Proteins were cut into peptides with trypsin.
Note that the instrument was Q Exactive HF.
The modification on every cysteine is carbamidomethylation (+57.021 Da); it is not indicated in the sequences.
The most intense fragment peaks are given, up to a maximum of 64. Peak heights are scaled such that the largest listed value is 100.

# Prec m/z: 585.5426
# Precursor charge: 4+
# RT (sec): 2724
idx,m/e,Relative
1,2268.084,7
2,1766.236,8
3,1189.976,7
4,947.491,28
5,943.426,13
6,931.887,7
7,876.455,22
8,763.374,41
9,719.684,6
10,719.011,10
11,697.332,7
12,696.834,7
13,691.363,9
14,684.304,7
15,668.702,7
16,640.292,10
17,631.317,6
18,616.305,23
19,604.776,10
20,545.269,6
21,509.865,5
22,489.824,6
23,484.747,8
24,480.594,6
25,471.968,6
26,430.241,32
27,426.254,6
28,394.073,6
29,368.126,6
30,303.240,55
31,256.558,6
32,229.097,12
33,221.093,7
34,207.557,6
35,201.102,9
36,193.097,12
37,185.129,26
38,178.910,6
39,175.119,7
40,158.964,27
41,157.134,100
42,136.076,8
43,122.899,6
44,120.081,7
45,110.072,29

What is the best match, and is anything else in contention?
ALGYM(ox)YDKPTVHALFADAPSR, 0.99

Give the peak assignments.
110.07 -> H immonium, 120.08 -> F immonium, 136.08 -> Y immonium, 157.13 -> a2, 175.12 -> y1, 185.13 -> b2, 193.10 -> int. GY-CO, 221.09 -> int. GY, 368.13 -> int. GYM(ox), 430.24 -> y4, 545.27 -> y5, 616.31 -> y6, 691.36 -> y13²⁺, 696.83 -> b12²⁺, 697.33 -> b12²⁺ isotope, 719.01 -> y19³⁺, 763.37 -> y7, 876.46 -> y8, 947.49 -> y9, 2268.08 -> y20

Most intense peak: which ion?
That peak, m/z 157.134, is a2: the first 2 residues (AL), charge 1+, minus CO.

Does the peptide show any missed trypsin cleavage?
No, none.